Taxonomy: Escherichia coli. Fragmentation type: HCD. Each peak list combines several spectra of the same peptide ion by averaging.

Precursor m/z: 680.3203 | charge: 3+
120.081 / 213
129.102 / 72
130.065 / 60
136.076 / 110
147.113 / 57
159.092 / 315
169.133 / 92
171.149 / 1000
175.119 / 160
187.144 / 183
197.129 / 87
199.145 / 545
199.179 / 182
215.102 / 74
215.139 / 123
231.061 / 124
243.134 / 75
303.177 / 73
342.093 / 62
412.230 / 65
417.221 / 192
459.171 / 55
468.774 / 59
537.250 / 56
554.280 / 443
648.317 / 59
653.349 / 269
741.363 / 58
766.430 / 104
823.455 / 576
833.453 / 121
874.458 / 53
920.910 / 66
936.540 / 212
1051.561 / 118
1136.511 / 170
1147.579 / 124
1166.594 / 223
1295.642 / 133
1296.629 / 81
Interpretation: VVDDEWEDDIGLVHNQR
Conf.: 99%
Monoisotopic mass: 2037.9392 Da; Share of listed intensity explained: 74%; Backbone bonds with an ion: 13 of 16; Organism: Escherichia coli
Peaks accounted for: W immonium at 159.09 | a2 at 171.15 | y1 at 175.12 | b2 at 199.15 | int. VD at 215.10 | int. DD at 231.06 | y2 at 303.18 | y7++ at 412.23 | y3 at 417.22 | int. VDDE at 459.17 | y8++ at 468.77 | y4-NH3 at 537.25 | y4 at 554.28 | y11++ at 648.32 | y5 at 653.35 | y12++ at 741.36 | y6 at 766.43 | y7 at 823.46 | y15++ at 920.91 | y8 at 936.54 | y9 at 1051.56 | y10 at 1166.59 | y11 at 1295.64 | y11 iso1 at 1296.63